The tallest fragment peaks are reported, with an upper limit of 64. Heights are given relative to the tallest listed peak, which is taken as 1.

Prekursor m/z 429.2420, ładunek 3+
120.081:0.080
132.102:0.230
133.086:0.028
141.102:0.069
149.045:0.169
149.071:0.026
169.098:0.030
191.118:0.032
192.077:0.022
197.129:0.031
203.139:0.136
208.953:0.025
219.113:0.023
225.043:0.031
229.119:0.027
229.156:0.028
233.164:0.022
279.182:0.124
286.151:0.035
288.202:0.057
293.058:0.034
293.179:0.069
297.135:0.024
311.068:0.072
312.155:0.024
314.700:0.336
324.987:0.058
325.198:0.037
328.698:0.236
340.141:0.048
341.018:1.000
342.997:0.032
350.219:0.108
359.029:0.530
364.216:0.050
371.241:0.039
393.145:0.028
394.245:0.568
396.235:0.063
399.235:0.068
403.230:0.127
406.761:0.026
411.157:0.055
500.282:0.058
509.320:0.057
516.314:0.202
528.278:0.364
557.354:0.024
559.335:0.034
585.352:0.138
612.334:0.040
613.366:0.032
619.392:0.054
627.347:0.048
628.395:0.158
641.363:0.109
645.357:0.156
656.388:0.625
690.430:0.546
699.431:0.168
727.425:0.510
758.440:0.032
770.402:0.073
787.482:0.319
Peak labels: 132.102 [y1]; 191.118 [b3-H2O(2+)]; 286.151 [b2]; 288.202 [y2]; 371.241 [a3]; 399.235 [b3]; 403.230 [y3]; 500.282 [a4]; 516.314 [y4]; 528.278 [b4]; 613.366 [a5]; 627.347 [y5-H2O]; 641.363 [b5]; 645.357 [y5]; 758.440 [y6]; 770.402 [b6]
First choice: RELELELDRL - almost certain, 99%
Formula: C55H96N16O19; Calculated mass: 1284.7038 Da; Precursor mass error: +0.3 ppm; Explained intensity: 19%; Bonds covered: 8 of 9; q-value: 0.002

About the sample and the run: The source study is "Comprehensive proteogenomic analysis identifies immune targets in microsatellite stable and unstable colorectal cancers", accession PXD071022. The biological source of the sample is Homo sapiens. Conditions of this sample: material: primary tumor tissue (colon); clinical group: colorectal adenocarcinoma; extract: HLA class I peptides (W6/32 immunoprecipitation). The experiment did not involve protease digestion of the sample. MS/MS acquired on Orbitrap Ascend.